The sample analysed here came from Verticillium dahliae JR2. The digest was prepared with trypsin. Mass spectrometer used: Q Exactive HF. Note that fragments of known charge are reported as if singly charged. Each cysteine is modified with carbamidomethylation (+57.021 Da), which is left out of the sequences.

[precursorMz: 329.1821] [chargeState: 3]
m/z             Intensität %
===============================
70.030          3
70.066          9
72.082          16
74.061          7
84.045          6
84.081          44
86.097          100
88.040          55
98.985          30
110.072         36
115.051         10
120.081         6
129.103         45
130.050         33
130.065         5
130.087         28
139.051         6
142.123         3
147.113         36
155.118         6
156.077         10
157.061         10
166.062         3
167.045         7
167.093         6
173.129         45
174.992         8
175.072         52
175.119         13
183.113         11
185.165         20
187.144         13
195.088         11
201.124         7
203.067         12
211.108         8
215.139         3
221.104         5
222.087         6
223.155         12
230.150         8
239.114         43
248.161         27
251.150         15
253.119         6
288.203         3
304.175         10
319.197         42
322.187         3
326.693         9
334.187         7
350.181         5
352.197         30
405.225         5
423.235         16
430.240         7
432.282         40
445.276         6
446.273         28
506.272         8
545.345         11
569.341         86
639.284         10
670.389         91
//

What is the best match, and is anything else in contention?
DSLTHIATK (confident)

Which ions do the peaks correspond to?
{"147.11": "y1+", "74.06": "y1++", "248.16": "y2+", "319.20": "y3+", "432.28": "y4+", "569.34": "y5+", "670.39": "y6+", "203.07": "b2+", "129.10": "y1-H2O+", "130.09": "y1-NH3+", "230.15": "y2-H2O+", "326.69": "y6-H2O++", "88.04": "a1+", "175.07": "a2+", "173.13": "int SL-CO", "183.11": "int SL-H2O", "187.14": "int LT-CO", "201.12": "int SL", "215.14": "int LT", "221.10": "int TH-H2O", "223.16": "int HI-CO", "239.11": "int TH", "251.15": "int HI", "322.19": "int HIA", "334.19": "int LTH-H2O", "352.20": "int LTH", "423.24": "int THIA", "84.08": "K-NH3 immonium", "86.10": "L/I immonium", "110.07": "H immonium"}